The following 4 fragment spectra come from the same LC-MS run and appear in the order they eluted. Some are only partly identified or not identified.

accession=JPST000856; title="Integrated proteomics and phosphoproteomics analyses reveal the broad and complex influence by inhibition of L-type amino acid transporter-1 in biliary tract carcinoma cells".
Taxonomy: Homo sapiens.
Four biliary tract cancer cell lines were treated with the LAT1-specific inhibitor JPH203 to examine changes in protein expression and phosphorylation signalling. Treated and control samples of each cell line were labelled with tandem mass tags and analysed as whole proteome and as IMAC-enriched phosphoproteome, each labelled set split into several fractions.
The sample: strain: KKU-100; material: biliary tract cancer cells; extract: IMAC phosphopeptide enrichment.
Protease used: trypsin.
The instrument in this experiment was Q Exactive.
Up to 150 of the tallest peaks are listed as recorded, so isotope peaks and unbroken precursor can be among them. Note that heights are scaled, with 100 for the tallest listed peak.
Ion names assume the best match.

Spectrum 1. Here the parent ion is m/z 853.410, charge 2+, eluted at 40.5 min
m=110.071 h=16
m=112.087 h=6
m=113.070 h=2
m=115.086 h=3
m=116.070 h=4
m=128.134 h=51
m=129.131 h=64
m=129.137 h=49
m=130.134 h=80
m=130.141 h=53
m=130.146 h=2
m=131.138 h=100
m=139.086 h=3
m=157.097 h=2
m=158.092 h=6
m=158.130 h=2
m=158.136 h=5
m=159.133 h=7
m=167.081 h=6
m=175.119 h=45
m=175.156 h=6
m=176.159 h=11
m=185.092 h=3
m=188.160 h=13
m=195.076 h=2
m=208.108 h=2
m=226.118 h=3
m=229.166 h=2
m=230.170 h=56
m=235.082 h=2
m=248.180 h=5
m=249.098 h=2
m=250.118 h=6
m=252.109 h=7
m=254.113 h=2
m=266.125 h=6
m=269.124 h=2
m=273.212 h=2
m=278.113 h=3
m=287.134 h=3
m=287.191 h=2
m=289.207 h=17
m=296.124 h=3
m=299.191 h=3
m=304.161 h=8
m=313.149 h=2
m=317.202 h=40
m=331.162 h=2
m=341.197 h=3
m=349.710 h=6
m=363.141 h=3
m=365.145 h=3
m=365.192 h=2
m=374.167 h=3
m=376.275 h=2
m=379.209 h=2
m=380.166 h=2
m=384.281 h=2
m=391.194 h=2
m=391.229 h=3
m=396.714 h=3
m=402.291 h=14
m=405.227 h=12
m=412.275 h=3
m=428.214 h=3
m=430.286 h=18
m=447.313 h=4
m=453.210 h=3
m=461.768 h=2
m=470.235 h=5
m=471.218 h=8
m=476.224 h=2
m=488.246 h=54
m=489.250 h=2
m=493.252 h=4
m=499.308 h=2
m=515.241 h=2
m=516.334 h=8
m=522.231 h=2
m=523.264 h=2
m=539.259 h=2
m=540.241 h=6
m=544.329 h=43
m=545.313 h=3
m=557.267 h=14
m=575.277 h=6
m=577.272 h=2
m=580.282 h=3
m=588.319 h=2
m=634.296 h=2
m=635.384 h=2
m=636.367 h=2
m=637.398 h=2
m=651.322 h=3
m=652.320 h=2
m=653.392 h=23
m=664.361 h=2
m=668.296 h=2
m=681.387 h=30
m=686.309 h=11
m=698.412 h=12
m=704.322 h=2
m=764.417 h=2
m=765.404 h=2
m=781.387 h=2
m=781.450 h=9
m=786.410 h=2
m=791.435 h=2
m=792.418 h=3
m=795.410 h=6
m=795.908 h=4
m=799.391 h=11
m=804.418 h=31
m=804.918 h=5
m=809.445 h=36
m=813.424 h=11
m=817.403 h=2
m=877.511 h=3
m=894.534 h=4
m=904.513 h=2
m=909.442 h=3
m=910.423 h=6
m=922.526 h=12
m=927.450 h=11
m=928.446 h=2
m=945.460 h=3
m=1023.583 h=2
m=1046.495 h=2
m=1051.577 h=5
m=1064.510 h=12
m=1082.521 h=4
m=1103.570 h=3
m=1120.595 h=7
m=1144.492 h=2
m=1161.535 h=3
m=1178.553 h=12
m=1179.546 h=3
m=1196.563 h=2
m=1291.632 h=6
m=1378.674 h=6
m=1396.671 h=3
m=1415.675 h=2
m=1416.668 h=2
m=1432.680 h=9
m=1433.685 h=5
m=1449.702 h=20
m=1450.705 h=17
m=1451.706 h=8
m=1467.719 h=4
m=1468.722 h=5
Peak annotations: 110.071 -> imm. H, 112.087 -> imm. R-NH3, 128.134 -> reporter, 129.131 -> reporter, 129.137 -> reporter, 130.134 -> reporter, 130.141 -> reporter, 130.146 -> reporter, 131.138 -> reporter, 157.097 -> int(PS-CO), 158.092 -> y1-NH3, 167.081 -> int(PS-H2O), 175.119 -> y1, 185.092 -> int(PS), 230.170 -> intact tag, 252.109 -> int(NH), 266.125 -> int(HQ), 287.134 -> y2-NH3, 289.207 -> a1, 304.161 -> y2, 317.202 -> b1, 365.192 -> int(INH), 374.167 -> y3-NH3, 379.209 -> int(HQI), 380.166 -> int(NHQ), 391.194 -> y3, 402.291 -> a2, 412.275 -> b2-H2O, 430.286 -> b2, 461.768 -> b6++, 470.235 -> y4-H2O, 471.218 -> y4-NH3, 488.246 -> y4, 489.250 -> y4 isotope, 493.252 -> int(INHQ), 516.334 -> a3, 544.329 -> b3, 557.267 -> y5-H3PO4, 653.392 -> a4, 664.361 -> b4-NH3, 681.387 -> b4, 686.309 -> y6-H3PO4, 781.450 -> a5, 791.435 -> b5-H2O, 792.418 -> b5-NH3, 799.391 -> y7-H3PO4, 804.418 -> parent-H3PO4++, 804.918 -> parent-H3PO4++ isotope, 809.445 -> b5, 894.534 -> a6, 904.513 -> b6-H2O, 922.526 -> b6, 927.450 -> y8-H3PO4, 928.446 -> y8-H3PO4 isotope, 1023.583 -> a7, 1051.577 -> b7, 1064.510 -> y9-H3PO4, 1120.595 -> b8-H3PO4, 1178.553 -> y10-H3PO4, 1179.546 -> y10-H3PO4 isotope, 1291.632 -> y11-H3PO4
ID: (+229.16)-SINHQIES(+79.97)PSER
How sure: 99%
PTMs: a TMT 6/10/11-plex tag on the N-terminus and phosphorylation on S8 | Taxon: Homo sapiens

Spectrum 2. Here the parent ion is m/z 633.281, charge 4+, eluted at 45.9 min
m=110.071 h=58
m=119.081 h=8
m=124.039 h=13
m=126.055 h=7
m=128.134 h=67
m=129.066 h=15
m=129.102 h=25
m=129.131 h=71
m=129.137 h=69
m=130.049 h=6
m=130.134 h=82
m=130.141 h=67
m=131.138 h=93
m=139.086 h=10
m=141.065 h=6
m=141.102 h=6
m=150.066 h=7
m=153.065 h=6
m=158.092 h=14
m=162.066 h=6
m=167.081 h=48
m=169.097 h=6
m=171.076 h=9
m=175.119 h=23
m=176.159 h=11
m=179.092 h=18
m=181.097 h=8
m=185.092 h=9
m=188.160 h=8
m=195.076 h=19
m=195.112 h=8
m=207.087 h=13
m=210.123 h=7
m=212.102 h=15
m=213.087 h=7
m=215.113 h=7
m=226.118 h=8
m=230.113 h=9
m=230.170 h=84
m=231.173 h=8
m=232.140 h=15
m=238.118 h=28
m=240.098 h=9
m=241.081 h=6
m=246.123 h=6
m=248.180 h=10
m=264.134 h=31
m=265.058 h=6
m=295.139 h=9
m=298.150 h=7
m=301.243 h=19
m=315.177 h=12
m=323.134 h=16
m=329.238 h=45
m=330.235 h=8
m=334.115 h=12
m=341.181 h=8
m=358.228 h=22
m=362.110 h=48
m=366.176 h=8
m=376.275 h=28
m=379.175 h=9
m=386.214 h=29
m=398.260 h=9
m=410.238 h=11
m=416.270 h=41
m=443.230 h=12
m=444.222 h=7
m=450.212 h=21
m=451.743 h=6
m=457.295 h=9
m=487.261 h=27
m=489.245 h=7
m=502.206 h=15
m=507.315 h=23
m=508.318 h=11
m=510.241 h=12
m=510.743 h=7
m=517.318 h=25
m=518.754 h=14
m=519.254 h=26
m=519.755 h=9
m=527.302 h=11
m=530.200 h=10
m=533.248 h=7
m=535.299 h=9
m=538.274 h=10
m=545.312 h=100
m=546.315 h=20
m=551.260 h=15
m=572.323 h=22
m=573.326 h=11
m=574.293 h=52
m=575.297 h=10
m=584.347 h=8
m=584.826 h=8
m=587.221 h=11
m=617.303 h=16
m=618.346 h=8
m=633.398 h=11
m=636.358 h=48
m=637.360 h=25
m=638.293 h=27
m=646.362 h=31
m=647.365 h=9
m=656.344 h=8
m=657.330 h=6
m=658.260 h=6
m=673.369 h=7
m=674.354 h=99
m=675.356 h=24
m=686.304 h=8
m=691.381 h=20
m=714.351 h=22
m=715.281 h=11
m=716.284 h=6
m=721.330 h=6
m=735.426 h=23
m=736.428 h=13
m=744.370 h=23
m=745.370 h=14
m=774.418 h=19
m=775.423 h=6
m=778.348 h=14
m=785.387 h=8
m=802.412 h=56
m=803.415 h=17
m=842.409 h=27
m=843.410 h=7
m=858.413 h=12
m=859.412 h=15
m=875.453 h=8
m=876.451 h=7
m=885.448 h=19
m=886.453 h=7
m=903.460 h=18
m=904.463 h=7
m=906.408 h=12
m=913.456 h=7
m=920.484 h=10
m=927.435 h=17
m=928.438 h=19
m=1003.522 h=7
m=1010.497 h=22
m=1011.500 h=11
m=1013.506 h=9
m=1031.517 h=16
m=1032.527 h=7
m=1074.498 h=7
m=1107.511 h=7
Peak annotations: 128.134 -> reporter, 129.131 -> reporter, 129.137 -> reporter, 130.134 -> reporter, 130.141 -> reporter, 131.138 -> reporter, 158.092 -> y1-NH3, 175.119 -> y1, 215.113 -> y2-NH3, 226.118 -> int(PAG), 230.170 -> intact tag, 231.173 -> intact tag isotope, 232.140 -> y2, 301.243 -> a1, 315.177 -> y3-CH4SO, 329.238 -> b1, 362.110 -> int(PPS(+79.97)), 379.175 -> y3, 386.214 -> y4-CH4SO, 398.260 -> b2-H2O, 416.270 -> b2, 450.212 -> y4, 487.261 -> y5-CH4SO, 517.318 -> a3, 527.302 -> b3-H2O, 530.200 -> int(PPS(+79.97)PA), 533.248 -> y5-H2O, 545.312 -> b3, 546.315 -> b3 isotope, 551.260 -> y5, 574.293 -> y6-CH4SO, 575.297 -> y6-CH4SO isotope, 587.221 -> int(PPS(+79.97)PAG), 638.293 -> y6, 646.362 -> a4, 647.365 -> a4 isotope, 656.344 -> b4-H2O, 674.354 -> b4, 675.356 -> b4 isotope, 721.330 -> y7-CH4SO, 774.418 -> a5, 775.423 -> a5 isotope, 778.348 -> y8-CH4SO, 785.387 -> b5-NH3, 802.412 -> b5, 803.415 -> b5 isotope, 885.448 -> b6-H2O, 886.453 -> b6-H2O isotope, 903.460 -> b6, 904.463 -> b6 isotope, 906.408 -> y10-CH4SO, 1003.522 -> a7, 1013.506 -> b7-H2O, 1031.517 -> b7, 1032.527 -> b7 isotope, 1074.498 -> y12-CH4SO
ID: (+229.16)-VSEEQTQPPS(+79.97)PAGAGM(+15.99)STAM(+15.99)GR
How sure: 90%
Other possibilities: (+229.16)-VSEEQTQPPSPAGAGM(+15.99)S(+79.97)TAM(+15.99)GR 5%
PTMs: a TMT 6/10/11-plex tag on the N-terminus, phosphorylation on S10, oxidation on M16 and oxidation on M20 | Taxon: Homo sapiens

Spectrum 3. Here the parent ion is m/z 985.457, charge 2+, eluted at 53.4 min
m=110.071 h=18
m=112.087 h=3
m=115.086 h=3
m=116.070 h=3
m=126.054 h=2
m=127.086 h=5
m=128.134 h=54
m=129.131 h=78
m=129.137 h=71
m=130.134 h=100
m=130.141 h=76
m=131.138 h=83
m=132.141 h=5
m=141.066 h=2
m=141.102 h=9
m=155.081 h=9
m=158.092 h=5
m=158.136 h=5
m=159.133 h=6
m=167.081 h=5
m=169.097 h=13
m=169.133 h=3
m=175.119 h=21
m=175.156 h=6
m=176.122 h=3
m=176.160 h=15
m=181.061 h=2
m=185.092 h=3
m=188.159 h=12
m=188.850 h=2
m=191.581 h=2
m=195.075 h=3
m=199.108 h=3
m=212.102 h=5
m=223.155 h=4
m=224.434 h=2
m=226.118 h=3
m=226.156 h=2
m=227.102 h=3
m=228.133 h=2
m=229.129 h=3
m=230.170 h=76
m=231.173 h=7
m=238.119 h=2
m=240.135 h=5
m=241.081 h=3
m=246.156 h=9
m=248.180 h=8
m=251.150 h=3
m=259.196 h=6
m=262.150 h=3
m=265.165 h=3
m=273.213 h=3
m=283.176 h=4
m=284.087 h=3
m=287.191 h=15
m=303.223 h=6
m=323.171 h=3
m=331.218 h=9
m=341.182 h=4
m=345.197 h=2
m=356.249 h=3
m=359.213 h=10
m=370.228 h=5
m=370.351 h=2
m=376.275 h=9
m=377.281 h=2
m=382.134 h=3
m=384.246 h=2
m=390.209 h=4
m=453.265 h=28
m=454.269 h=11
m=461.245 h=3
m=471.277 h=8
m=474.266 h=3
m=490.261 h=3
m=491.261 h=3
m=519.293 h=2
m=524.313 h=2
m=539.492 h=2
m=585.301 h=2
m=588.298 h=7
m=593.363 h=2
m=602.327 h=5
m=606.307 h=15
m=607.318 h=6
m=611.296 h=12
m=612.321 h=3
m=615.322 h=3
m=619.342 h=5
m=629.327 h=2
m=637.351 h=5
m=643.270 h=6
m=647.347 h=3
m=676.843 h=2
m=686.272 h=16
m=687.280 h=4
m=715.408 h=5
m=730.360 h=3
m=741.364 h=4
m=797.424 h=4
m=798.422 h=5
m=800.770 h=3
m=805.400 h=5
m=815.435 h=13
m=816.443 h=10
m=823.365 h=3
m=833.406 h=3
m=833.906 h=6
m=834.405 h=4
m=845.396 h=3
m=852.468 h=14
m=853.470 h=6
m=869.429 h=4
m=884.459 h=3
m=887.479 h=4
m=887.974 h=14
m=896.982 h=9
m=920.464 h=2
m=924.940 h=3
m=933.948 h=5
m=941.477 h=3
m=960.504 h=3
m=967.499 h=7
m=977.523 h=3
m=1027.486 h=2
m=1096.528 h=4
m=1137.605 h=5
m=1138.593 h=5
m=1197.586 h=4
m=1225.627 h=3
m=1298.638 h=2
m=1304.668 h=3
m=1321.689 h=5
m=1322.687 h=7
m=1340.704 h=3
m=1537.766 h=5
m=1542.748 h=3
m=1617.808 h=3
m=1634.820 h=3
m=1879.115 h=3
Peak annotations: 112.087 -> imm. R-NH3, 128.134 -> reporter, 129.131 -> reporter, 129.137 -> reporter, 130.134 -> reporter, 130.141 -> reporter, 131.138 -> reporter, 132.141 -> reporter isotope, 158.092 -> y1-NH3, 175.119 -> y1, 176.122 -> y1 isotope, 230.170 -> intact tag, 231.173 -> intact tag isotope, 259.196 -> a1, 262.150 -> y2, 287.191 -> b1, 341.182 -> int(SPVG), 356.249 -> a2, 384.246 -> b2, 390.209 -> y3, 453.265 -> b3-H3PO4, 454.269 -> b3-H3PO4 isotope, 461.245 -> y4, 637.351 -> b5-H3PO4, 647.347 -> y6, 797.424 -> y8-H2O, 815.435 -> y8, 816.443 -> y8 isotope, 884.459 -> y9-H3PO4, 941.477 -> y10-H3PO4, 1137.605 -> y12-H3PO4, 1321.689 -> y14-H3PO4, 1322.687 -> y14-H3PO4 isotope
ID: (+229.16)-GPS(+79.97)PSPVGS(+79.97)PASVAQSR
How sure: 70%
Other possibilities: (+229.16)-GPSPS(+79.97)PVGS(+79.97)PASVAQSR 25%
Taxon: Homo sapiens

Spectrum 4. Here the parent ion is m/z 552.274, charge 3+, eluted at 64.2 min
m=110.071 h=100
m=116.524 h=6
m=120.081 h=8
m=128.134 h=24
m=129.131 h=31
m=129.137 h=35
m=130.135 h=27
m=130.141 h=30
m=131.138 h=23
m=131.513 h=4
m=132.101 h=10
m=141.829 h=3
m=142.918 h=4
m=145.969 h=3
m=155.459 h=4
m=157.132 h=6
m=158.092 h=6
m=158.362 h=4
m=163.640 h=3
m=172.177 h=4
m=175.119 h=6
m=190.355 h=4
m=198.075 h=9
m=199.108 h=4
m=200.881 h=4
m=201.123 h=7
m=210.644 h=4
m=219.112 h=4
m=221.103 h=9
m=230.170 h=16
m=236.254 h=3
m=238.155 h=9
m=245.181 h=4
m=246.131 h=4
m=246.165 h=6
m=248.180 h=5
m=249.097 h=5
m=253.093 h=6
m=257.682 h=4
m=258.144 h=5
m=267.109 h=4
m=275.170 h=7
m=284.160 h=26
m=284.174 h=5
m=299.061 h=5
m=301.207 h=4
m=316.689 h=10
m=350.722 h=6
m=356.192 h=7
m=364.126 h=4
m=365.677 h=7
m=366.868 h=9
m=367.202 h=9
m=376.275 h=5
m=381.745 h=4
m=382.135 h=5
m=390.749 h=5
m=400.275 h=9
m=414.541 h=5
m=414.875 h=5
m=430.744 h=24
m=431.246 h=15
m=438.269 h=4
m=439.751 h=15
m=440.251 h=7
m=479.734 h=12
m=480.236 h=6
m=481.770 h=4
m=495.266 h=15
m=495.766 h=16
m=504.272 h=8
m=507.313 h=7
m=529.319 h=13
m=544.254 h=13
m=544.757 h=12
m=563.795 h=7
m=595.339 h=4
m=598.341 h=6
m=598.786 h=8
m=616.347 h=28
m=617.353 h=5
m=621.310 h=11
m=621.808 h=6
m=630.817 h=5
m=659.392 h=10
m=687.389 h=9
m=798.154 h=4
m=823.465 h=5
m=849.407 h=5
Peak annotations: 110.071 -> imm. H, 128.134 -> reporter, 129.131 -> reporter, 129.137 -> reporter, 130.135 -> reporter, 130.141 -> reporter, 131.138 -> reporter, 132.101 -> y1, 230.170 -> intact tag, 245.181 -> y2, 275.170 -> b2++, 316.689 -> b3-H3PO4++, 364.126 -> int(DEH-H2O), 365.677 -> b3++, 382.135 -> int(DEH), 430.744 -> b5-H3PO4++, 431.246 -> b5-H3PO4++ isotope, 479.734 -> b5++, 480.236 -> b5++ isotope, 495.266 -> b6-H3PO4++, 495.766 -> b6-H3PO4++ isotope, 544.254 -> b6++, 544.757 -> b6++ isotope, 563.795 -> b7-H3PO4++, 621.310 -> b8-H3PO4++, 621.808 -> b8-H3PO4++ isotope
ID: (+229.16)-YRT(+79.97)IDEHDAII
How sure: 99%
PTMs: a TMT 6/10/11-plex tag on the N-terminus and phosphorylation on T3 | Taxon: Homo sapiens